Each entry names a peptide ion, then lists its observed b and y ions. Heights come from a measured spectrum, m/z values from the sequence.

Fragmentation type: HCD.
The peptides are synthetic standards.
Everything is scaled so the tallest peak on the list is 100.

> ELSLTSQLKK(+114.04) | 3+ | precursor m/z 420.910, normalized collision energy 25
(243.13) 24.0 b2
(261.16) 23.0 y1
(315.70) 8.0 y4++
(359.22) 34.0 y5++
(389.25) 33.0 y2
(409.74) 100.0 y6++
(466.28) 23.0 y7++
(500.79) 30.0 b9++
(502.33) 49.0 y3
(509.80) 20.0 y8++
(630.39) 44.0 y4
(717.43) 71.0 y5
(818.47) 79.0 y6

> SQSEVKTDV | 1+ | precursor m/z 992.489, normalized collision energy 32
(216.10) 58.0 b2
(303.13) 21.0 b3
(334.16) 5.0 y3
(432.17) 73.0 b4
(462.26) 100.0 y4
(531.24) 34.0 b5
(561.32) 26.0 y5
(659.34) 9.0 b6
(690.37) 4.0 y6
(760.38) 53.0 b7
(777.40) 13.0 y7
(875.41) 40.0 b8

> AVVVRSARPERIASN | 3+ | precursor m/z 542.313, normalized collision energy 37
(133.06) 62.5 y1
(171.11) 100.0 b2
(220.09) 25.0 y2
(270.18) 25.0 b3
(420.26) 87.5 b8++
(533.31) 25.0 b10++
(550.79) 25.0 y10++
(727.91) 12.5 y13++
(786.41) 50.0 y7

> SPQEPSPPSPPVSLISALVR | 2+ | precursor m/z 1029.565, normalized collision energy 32
(175.12) 4.0 y1
(185.09) 9.0 b2
(274.19) 2.0 y2
(313.15) 10.0 b3
(387.27) 2.0 y3
(442.19) 42.0 b4
(458.31) 2.0 y4
(539.25) 5.0 b5
(545.34) 5.0 y5
(576.36) 14.0 y11++
(626.28) 12.0 b6
(658.42) 4.0 y6
(668.40) 3.0 y13++
(716.93) 100.0 y14++
(723.33) 3.0 b7
(760.45) 2.0 y15++
(771.51) 1.0 y7
(808.97) 7.0 y16++
(858.54) 4.0 y8
(873.49) 2.0 y17++
(907.42) 5.0 b9
(986.05) 2.0 y19++
(1054.66) 5.0 y10
(1151.71) 34.0 y11
(1238.75) 5.0 y12
(1335.80) 16.0 y13
(1432.85) 35.0 y14
(1519.88) 7.0 y15
(1616.94) 44.0 y16
(1745.98) 3.0 y17

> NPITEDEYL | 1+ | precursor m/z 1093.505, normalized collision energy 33
(132.10) 3.0 y1
(212.10) 34.0 b2
(295.17) 9.0 y2
(325.19) 100.0 b3
(426.23) 29.0 b4
(555.28) 7.0 b5
(670.30) 23.0 b6
(799.35) 16.0 b7
(979.46) 6.0 y8

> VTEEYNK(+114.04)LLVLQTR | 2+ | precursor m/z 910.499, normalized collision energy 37
(175.12) 19.0 y1
(201.12) 15.0 b2
(276.17) 17.0 y2
(330.17) 8.0 b3
(404.23) 29.0 y3
(459.21) 10.0 b4
(517.31) 66.0 y4
(616.38) 69.0 y5
(622.27) 2.0 b5
(729.46) 100.0 y6
(736.31) 2.0 b6
(842.55) 99.0 y7
(978.45) 3.0 b7
(1084.68) 40.0 y8
(1198.73) 51.0 y9
(1361.79) 33.0 y10
(1490.83) 12.0 y11
(1619.88) 7.0 y12

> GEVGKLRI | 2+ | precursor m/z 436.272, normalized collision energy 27
(187.07) 47.0 b2
(286.14) 8.0 b3
(288.20) 5.0 y2
(293.71) 13.0 y5++
(343.24) 77.0 y6++
(370.72) 12.0 b7++
(401.29) 19.0 y3
(407.76) 8.0 y7++
(529.38) 12.0 y4
(586.40) 100.0 y5
(685.47) 47.0 y6

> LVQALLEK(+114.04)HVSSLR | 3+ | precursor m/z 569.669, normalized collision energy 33
(175.12) 23.0 y1
(213.16) 36.0 b2
(288.20) 8.0 y2
(341.22) 21.0 b3
(349.70) 8.0 y6++
(375.24) 13.0 y3
(412.26) 8.0 b4
(462.27) 57.0 y4
(470.77) 46.0 y7++
(535.29) 33.0 y8++
(561.34) 48.0 y5
(591.83) 74.0 y9++
(648.38) 66.0 y10++
(683.89) 100.0 y11++
(698.39) 70.0 y6
(747.92) 62.0 y12++
(797.46) 13.0 y13++
(940.53) 43.0 y7
(1069.57) 46.0 y8
(1182.66) 33.0 y9
(1295.74) 10.0 y10

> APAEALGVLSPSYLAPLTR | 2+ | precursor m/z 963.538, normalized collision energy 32
(169.10) 22.0 b2
(175.12) 6.0 y1
(240.13) 13.0 b3
(369.18) 64.0 b4
(440.21) 27.0 b5
(486.30) 28.0 y4
(509.29) 2.0 y9++
(553.30) 15.0 b6
(557.34) 12.0 y5
(610.32) 18.0 b7
(670.42) 6.0 y6
(709.39) 17.0 b8
(822.47) 5.0 b9
(833.49) 4.0 y7
(909.50) 2.0 b10
(920.52) 4.0 y8
(1017.57) 79.0 y9
(1104.60) 86.0 y10
(1217.69) 100.0 y11
(1316.76) 25.0 y12
(1373.78) 90.0 y13
(1486.86) 30.0 y14
(1557.90) 17.0 y15
(1686.94) 4.0 y16
(1757.98) 6.0 y17

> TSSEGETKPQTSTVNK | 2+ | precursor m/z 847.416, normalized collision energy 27
(147.11) 10.0 y1
(189.09) 5.0 b2
(261.16) 37.0 y2
(360.22) 11.0 y3
(405.16) 5.0 b4
(461.27) 6.0 y4
(548.30) 9.0 y5
(591.23) 15.0 b6
(645.34) 30.0 y12++
(649.35) 9.0 y6
(692.27) 14.0 b7
(709.86) 15.0 y13++
(753.38) 39.0 y14++
(774.36) 4.0 b15++
(796.89) 11.0 y15++
(820.37) 24.0 b8
(874.46) 100.0 y8
(1002.56) 19.0 y9
(1045.48) 7.0 b10
(1103.61) 27.0 y10
(1146.53) 5.0 b11
(1232.65) 7.0 y11
(1233.56) 4.0 b12
(1289.67) 15.0 y12
(1334.61) 8.0 b13
(1433.68) 21.0 b14
(1505.74) 3.0 y14
(1547.72) 6.0 b15

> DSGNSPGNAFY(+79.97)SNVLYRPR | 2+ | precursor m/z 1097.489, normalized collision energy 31
(175.12) 3.0 y1
(203.07) 2.0 b2
(272.17) 26.0 y2
(374.13) 2.0 b4
(428.27) 9.0 y3
(461.16) 11.0 b5
(591.34) 12.0 y4
(615.24) 1.0 b7
(704.42) 25.0 y5
(733.35) 7.0 y11++
(790.37) 8.0 y12++
(800.32) 4.0 b9
(803.49) 7.0 y6
(818.89) 17.0 y13++
(867.41) 100.0 y14++
(910.93) 24.0 y15++
(917.53) 6.0 y7
(967.95) 6.0 y16++
(996.46) 17.0 y17++
(1004.56) 10.0 y8
(1039.98) 92.0 y18++
(1247.59) 11.0 y9
(1394.66) 12.0 y10
(1465.70) 8.0 y11
(1733.82) 7.0 y14